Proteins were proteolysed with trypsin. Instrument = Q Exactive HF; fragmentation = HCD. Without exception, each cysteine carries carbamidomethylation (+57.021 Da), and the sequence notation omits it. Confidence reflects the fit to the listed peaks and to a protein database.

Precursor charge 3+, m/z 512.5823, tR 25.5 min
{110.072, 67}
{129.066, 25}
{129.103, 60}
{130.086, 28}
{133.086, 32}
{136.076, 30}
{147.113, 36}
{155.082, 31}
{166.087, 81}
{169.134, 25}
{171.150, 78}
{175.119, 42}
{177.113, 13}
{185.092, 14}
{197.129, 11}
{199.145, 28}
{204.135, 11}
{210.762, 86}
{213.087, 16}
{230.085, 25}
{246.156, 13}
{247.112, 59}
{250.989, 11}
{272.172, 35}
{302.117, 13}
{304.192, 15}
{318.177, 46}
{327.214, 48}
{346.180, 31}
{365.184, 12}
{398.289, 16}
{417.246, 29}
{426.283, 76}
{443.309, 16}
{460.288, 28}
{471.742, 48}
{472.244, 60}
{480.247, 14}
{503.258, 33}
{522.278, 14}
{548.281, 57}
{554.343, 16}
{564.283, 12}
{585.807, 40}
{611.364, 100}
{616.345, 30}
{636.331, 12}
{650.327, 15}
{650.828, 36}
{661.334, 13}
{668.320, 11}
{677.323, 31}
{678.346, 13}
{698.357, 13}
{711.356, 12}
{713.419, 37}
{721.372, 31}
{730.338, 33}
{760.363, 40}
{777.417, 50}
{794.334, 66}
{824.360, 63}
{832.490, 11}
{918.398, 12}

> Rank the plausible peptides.
RGIVQGMDDM(ox)VGGGK
Est. probability: 95%
Other candidates: none

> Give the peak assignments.
129.103	y(1)-H2O
130.086	y(1)-NH3
147.113	y(1)
204.135	y(2)
318.177	y(4)
327.214	b(3)
398.289	a(4)
417.246	y(5)
426.283	b(4)
554.343	b(5)
564.283	y(6)
611.364	b(6)
730.338	y(8)-CH4SO
794.334	y(8)
918.398	y(10)-CH4SO